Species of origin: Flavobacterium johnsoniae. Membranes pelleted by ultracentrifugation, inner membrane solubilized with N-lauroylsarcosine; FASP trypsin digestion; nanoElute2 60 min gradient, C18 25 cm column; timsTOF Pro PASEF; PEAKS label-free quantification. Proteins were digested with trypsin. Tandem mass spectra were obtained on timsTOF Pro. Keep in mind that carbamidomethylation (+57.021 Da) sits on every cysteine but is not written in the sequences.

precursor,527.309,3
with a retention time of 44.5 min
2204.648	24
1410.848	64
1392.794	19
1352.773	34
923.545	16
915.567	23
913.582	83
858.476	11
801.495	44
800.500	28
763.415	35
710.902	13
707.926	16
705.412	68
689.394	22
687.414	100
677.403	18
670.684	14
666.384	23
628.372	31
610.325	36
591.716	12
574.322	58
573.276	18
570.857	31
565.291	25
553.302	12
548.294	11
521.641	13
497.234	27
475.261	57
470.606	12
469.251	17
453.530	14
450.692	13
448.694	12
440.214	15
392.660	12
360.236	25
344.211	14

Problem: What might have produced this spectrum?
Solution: GLGPDQVLILVN[Deamidated]GKR (confident, 99%)

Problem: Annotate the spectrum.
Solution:
- y6++, 344.211
- y3, 360.236
- b5, 440.214
- y13+++, 470.606
- y4, 475.261
- parent-NH3+++, 521.641
- int(PDQVL), 553.302
- y10++, 570.857
- y5, 574.322
- y11++, 628.372
- int(PDQVLI), 666.384
- y6, 687.414
- y13++, 705.412
- y7, 800.500
- y8, 913.582
- y12, 1352.773
- y13-NH3, 1392.794